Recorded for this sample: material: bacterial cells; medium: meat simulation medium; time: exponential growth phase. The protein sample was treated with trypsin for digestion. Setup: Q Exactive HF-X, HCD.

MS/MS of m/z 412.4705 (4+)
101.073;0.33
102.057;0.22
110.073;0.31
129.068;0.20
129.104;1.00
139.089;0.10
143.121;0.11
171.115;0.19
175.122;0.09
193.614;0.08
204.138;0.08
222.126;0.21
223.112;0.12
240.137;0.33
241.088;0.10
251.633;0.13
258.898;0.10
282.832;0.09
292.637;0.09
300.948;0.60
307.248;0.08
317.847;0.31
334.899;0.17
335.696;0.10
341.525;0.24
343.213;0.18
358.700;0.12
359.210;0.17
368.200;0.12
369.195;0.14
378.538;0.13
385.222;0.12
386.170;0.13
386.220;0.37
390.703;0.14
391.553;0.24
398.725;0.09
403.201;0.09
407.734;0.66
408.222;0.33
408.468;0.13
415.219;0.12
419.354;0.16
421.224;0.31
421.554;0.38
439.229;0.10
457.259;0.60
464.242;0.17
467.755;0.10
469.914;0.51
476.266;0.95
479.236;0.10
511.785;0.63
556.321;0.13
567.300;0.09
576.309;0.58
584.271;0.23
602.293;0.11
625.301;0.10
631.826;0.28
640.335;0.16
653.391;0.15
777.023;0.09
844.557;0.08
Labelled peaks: 175.122: y1 +R, 359.210: y3 +PS, 343.213: y6(2+) +AVR, 407.734: y7(2+) +E, 476.266: y8(2+) +H, 317.847: y8(3+), 511.785: y9(2+) +A, 341.525: y9(3+), 576.309: y10(2+) +E, 640.335: y11(2+) +Q, 469.914: y13(3+) +GA, 240.137: b2 +[-17.0265]-QK, 368.200: b4 +GA, 625.301: b6 +QE, 398.725: y7-18(2+), 467.755: y8-17(2+), 567.300: y10-18(2+), 631.826: y11-17(2+), 222.126: b2-18, 223.112: b2-17, 479.236: b5-17, 129.068: int. GA, 143.121: int. AV-28, 171.115: int. AV, 385.222: int. KGAQ, 386.170: int. GAQE, 101.073: imm(Q), 102.057: imm(E), 110.073: imm(H)
Peptide candidates:
1. [-17.0265]-QKGAQEAHEAVRPSR - 99%
Chemical formula: C68H111N25O23
Matched intensity: 52%
Backbone bonds with an ion: 9 of 14
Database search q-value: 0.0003
From protein: DNA topoisomerase 1 (topA, A0A1D2KVS2)
Measured neutral mass: 1645.853 Da
Residues the ladder does not order: Q1-K2, G3-A4, A10-R12, P13-S14